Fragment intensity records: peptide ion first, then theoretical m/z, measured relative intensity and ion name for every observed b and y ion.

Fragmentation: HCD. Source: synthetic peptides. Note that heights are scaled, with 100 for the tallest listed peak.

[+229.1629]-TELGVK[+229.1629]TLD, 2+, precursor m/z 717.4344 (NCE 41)
331.218 38 (b1)
353.221 2 (y4++)
431.266 1 (y6++)
460.260 100 (b2)
543.850 40 (b6++)
573.345 44 (b3)
594.374 31 (b7++)
630.366 85 (b4)
650.916 13 (b8++)
705.434 40 (y4)
729.434 46 (b5)
804.503 10 (y5)
861.524 28 (y6)
974.608 17 (y7)
1103.651 11 (y8)
1187.740 1 (b7)

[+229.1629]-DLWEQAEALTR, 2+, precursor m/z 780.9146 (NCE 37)
175.119 56 (y1)
276.167 12 (y2)
345.197 100 (b1)
389.251 8 (y3)
458.281 56 (b2)
460.288 52 (y4)
589.330 12 (y5)
644.361 48 (b3)
660.367 20 (y6)
773.403 72 (b4)
788.426 48 (y7)
901.462 64 (b5)
917.469 44 (y8)
972.499 40 (b6)
1101.541 68 (b7)
1103.548 68 (y9)
1172.578 60 (b8)
1216.632 92 (y10)
1285.663 12 (b9)
1386.710 16 (b10)

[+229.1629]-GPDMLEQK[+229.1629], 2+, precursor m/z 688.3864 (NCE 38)
287.192 38 (b1)
376.276 54 (y1)
499.271 100 (b3)
504.334 41 (y2)
630.312 23 (b4)
633.377 26 (y3)
743.396 21 (b5)
746.461 18 (y4)
872.439 28 (b6)
877.501 45 (y5)
1000.497 10 (b7)
1089.581 8 (y7)

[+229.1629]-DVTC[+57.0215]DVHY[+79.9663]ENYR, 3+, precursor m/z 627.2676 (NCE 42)
175.119 32 (y1)
338.182 10 (y2)
345.197 36 (b1)
444.266 36 (b2)
452.225 13 (y3)
481.182 46 (y6++)
528.753 9 (b7++)
530.716 5 (y7++)
545.313 27 (b3)
581.268 22 (y4)
668.245 2 (y9++)
705.344 10 (b4)
714.789 2 (b9++)
820.371 100 (b5)
824.297 48 (y5)
919.439 15 (b6)
961.356 22 (y6)
1060.425 3 (y7)
1175.452 1 (y8)

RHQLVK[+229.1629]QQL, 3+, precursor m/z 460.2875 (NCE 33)
132.102 10 (y1)
211.617 33 (b3++)
260.160 6 (y2)
268.159 42 (b4++)
294.167 21 (b2)
317.693 12 (b5++)
422.226 39 (b3)
496.322 100 (b6++)
535.310 38 (b4)
560.351 77 (b7++)
624.380 22 (b8++)
634.378 6 (b5)
745.477 21 (y4)
844.545 5 (y5)

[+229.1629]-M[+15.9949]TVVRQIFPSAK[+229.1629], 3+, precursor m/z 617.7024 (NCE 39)
316.202 17 (y4++)
376.276 31 (y1)
377.206 3 (b1)
389.737 3 (y5++)
416.749 5 (b5++)
447.313 19 (y2)
478.253 2 (b2)
480.779 4 (b6++)
534.345 23 (y3)
537.321 1 (b7++)
577.322 8 (b3)
588.359 5 (y8++)
631.398 100 (y4)
637.893 2 (y9++)
676.390 5 (b4)
687.427 81 (y10++)
737.951 22 (y11++)
778.466 24 (y5)
891.550 5 (y6)
1019.609 3 (y7)
1475.824 4 (b11)

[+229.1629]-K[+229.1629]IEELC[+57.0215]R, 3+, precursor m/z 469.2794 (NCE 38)
175.119 53 (y1)
294.218 20 (b1++)
335.150 4 (y2)
350.760 9 (b2++)
415.281 31 (b3++)
448.234 18 (y3)
479.802 100 (b4++)
536.344 34 (b5++)
577.276 14 (y4)
616.360 30 (b6++)
706.319 13 (y5)
819.403 12 (y6)
958.597 3 (b4)

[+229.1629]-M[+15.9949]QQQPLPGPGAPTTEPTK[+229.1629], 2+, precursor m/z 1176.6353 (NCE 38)
376.276 25 (y1)
377.206 8 (b1)
477.323 4 (y2)
505.264 6 (b2)
574.376 100 (y3)
614.343 3 (y10++)
633.323 12 (b3)
691.380 11 (y12++)
703.419 11 (y4)
761.381 21 (b4)
804.466 9 (y5)
858.434 2 (b5)
905.514 2 (y6)
971.518 11 (b6)
1002.567 38 (y7)
1073.604 4 (y8)
1125.592 1 (b8)
1130.625 3 (y9)
1227.678 10 (y10)
1284.700 4 (y11)
1381.752 23 (y12)
1591.889 4 (y14)

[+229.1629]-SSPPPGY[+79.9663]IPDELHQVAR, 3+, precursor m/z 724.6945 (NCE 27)
175.119 4 (y1)
246.156 5 (y2)
305.675 6 (y5++)
317.202 2 (b1)
345.224 4 (y3)
362.217 4 (y6++)
404.234 14 (b2)
426.738 10 (y7++)
473.283 9 (y4)
501.287 3 (b3)
532.778 100 (y9++)
589.320 11 (y10++)
598.340 4 (b4)
610.342 11 (y5)
710.835 2 (y11++)
723.426 6 (y6)
752.414 12 (b6)
787.872 2 (y13++)
836.398 4 (y14++)
850.400 4 (b13++)
852.469 4 (y7)
884.925 4 (y15++)
914.429 4 (b14++)
963.964 3 (b15++)
967.496 4 (y8)
995.444 21 (b7)
999.482 3 (b16++)
1064.548 49 (y9)
1108.528 20 (b8)
1177.632 1 (y10)
1320.607 2 (b10)
1477.683 2 (y12)
1562.734 1 (b12)
1574.736 2 (y13)